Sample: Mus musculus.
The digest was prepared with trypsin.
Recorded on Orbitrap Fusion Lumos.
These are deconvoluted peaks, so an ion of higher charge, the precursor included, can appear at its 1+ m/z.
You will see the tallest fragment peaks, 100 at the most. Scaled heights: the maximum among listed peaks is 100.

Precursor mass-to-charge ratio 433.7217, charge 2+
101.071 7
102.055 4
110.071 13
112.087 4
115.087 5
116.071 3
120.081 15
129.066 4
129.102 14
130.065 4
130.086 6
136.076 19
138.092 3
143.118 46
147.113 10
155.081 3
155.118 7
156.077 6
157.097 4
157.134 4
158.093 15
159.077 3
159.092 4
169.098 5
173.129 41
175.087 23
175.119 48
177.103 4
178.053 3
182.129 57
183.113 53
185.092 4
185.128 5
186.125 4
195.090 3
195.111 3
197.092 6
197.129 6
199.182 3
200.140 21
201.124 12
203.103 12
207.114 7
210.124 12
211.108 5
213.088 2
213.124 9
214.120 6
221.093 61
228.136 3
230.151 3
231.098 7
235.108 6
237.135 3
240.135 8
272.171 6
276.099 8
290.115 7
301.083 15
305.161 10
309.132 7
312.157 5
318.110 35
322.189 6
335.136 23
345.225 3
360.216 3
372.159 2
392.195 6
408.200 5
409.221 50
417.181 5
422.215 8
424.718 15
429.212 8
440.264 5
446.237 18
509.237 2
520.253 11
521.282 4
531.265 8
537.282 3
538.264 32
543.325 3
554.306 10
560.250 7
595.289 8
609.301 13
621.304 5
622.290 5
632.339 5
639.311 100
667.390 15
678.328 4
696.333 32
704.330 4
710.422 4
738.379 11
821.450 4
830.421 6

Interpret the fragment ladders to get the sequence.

The precursor ion at m/z 433.7217 carries charge 2+, so its neutral mass is 865.429 Da.

The y ions, taken from the C-terminus, build up from water plus a proton (19.018):
y1 175.119: +156.101 = R
y2 322.189: +147.070 = F
y3 409.221: +87.032 = S
y4 538.264: +129.043 = E
y5 639.311: +101.047 = T
y6 738.379: +99.068 = V
What is left from the last y ion to MH+: 128.06 = Q

The sequence assigned to this spectrum is QVTESFR, and its computed mass is 865.429 Da.

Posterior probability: 99%
Fragment ions:
639.311	y5
409.221	y3
175.119	y1
538.264	y4
200.140	a2
120.081	imm(F)
424.718	precursor-H2O^2+
158.093	y1-NH3
210.124	b2-H2O
738.379	y6
520.253	y4-H2O
305.161	y2-NH3
101.071	a1
322.189	y2
392.195	y3-NH3
211.108	b2-NH3
622.290	y5-NH3
621.304	y5-H2O
312.157	b3-NH3
102.055	imm(E)
112.087	imm(R-NH3)
228.136	b2